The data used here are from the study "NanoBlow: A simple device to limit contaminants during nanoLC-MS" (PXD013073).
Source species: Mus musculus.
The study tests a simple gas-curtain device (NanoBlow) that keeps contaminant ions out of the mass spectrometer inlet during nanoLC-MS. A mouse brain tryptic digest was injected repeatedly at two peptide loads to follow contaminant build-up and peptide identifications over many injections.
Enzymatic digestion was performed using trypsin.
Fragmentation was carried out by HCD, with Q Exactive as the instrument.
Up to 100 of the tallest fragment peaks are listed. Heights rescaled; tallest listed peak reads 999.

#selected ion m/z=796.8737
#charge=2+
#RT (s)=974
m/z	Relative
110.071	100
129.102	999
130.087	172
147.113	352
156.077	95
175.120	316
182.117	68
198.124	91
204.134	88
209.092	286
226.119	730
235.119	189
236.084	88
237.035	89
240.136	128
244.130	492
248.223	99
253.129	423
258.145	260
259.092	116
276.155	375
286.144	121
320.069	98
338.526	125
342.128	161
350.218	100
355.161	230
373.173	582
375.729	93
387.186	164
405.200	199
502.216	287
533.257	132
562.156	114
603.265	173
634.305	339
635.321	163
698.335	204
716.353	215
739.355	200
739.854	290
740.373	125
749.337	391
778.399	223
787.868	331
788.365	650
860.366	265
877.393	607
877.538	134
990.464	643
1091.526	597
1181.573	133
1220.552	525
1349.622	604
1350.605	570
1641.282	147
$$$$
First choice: DKEETIQDTQEEK, almost certain
Mods: none; Formula: C64H105N17O30; Theoretical neutral mass: 1591.7213 Da; Precursor mass error: +7.2 ppm; From protein: Band 4.1-like protein 2 (Epb41l2, O70318); Position in protein: 165-177; Neutral mass: 1591.733 Da
Peaks accounted for:
mz,ion
129.102,y1-18
130.087,y1-17
147.113,y1
226.119,b2-18
244.130,b2
258.145,y2-18
259.092,EE internal
276.155,y2
355.161,b3-18
373.173,b3
387.186,y3-18
405.200,y3
502.216,b4
533.257,y4
603.265,b5
634.305,y5
698.335,b6-18
716.353,b6
739.355,y12^2
739.854,y12^2 iso1
749.337,y6
787.868,precursor-18^2
788.365,precursor-17^2
860.366,y7-17
877.393,y7
1091.526,y9
1349.622,y11